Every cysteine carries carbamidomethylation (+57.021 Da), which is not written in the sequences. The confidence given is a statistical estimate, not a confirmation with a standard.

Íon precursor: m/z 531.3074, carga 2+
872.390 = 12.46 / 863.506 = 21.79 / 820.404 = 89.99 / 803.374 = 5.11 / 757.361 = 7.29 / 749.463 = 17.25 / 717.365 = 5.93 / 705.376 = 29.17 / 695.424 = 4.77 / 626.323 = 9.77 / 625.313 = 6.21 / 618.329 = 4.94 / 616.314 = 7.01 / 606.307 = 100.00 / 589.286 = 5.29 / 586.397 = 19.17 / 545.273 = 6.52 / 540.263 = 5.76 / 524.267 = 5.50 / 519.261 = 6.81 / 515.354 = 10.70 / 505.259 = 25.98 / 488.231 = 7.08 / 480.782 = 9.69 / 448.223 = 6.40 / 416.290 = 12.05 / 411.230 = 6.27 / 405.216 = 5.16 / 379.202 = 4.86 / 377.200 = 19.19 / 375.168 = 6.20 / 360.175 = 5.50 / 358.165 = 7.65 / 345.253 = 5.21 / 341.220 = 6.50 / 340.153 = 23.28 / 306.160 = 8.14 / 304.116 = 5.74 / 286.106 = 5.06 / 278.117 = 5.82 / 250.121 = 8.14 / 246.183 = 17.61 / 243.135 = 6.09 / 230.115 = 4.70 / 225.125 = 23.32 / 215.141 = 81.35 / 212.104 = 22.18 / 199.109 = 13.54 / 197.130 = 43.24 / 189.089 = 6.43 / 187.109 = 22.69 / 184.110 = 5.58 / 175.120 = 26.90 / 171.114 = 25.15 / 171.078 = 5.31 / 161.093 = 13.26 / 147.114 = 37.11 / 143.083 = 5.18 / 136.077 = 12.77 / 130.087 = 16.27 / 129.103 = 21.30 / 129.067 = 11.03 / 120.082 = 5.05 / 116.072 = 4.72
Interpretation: TPNYAVAVVK
P(correct): 0.99
Elemental formula: C49H80N12O14; Precursor mass error: +8.0 ppm; Share of listed intensity explained: 28%; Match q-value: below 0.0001; Protein: Transferrin (692564, O97158); Position in protein: 452-461; Measured neutral mass: 1060.600 Da
Peak annotations: 147.11 [y1], 246.18 [y2], 345.25 [y3], 416.29 [y4], 515.35 [y5], 586.40 [y6], 749.46 [y7], 863.51 [y8], 480.78 [y9++], 199.11 [b2], 717.37 [b7], 129.10 [y1-H2O], 130.09 [y1-NH3], 171.11 [a2], 341.22 [int(AVAV)], 375.17 [int(PNY)], 405.22 [int(YAVA)], 448.22 [int(NYAV)], 545.27 [int(PNYAV)], 616.31 [int(PNYAVA)], 136.08 [Imm-Y]
Likely also present: TSDMTFMAR (2+, m/z 530.24): 175.12 [y1], 189.09 [b2], 304.12 [b3], 377.20 [y3], 524.27 [y4], 625.31 [y5]

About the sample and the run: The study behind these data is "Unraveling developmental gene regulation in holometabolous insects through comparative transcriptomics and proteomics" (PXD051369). Taxonomy: Bombyx mori. Conditions of this sample: material: whole animal; time: egg, freshly laid (white); stage: egg. The peptides come from proteins digested with trypsin. Data were collected with HCD fragmentation on Orbitrap Exploris 480.